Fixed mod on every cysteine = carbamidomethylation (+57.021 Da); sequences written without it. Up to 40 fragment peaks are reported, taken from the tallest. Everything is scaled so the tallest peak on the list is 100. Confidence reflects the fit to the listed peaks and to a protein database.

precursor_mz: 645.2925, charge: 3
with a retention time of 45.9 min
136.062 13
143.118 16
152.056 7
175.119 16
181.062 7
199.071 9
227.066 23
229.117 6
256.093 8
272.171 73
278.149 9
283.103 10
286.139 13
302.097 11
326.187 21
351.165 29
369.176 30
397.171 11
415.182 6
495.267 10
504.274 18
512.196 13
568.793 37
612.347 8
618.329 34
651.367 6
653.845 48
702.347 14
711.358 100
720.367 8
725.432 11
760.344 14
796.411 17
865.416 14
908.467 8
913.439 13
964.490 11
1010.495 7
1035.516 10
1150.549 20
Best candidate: EDGIDAVEVAADRPGS[Phospho]PR
Chance of being right: 99%
Modified residues: phosphorylation on S16 | Explained intensity: 66% | Bonds covered: 4 of 17 | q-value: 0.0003 | Measured neutral mass: 1932.856 Da
Assigned peaks: y_14-H3PO4 2+ at 711.358, y_2 at 272.171, y_13-H3PO4 2+ at 653.845, y_11-H3PO4 2+ at 568.793, y_12-H3PO4 2+ at 618.329, b_2-H2O at 227.066, y_6-H3PO4 2+ at 326.187, y_10-H3PO4 2+ at 504.274, y_16-H3PO4 2+ at 796.411, y_1 at 175.119, y_14 2+ at 760.344, b_5-H2O at 512.196, DGI internal at 286.139, b_4-H2O at 397.171, b_3 at 302.097, y_5-H3PO4 at 495.267, y_9-H3PO4 at 908.467, b_4 at 415.182, y_6-H3PO4 at 651.367, ID internal at 229.117

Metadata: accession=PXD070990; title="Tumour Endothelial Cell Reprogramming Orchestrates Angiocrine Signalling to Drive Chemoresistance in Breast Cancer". The sample analysed here came from Mus musculus. Experimental condition: strain: MMTV-PyMT tumour-derived cancer cells; material: cultured tumour epithelial cells; time: 2 days; extract: phosphopeptides (TiO2 enrichment). Digestion protease: trypsin. Mass spectrometer: Q Exactive.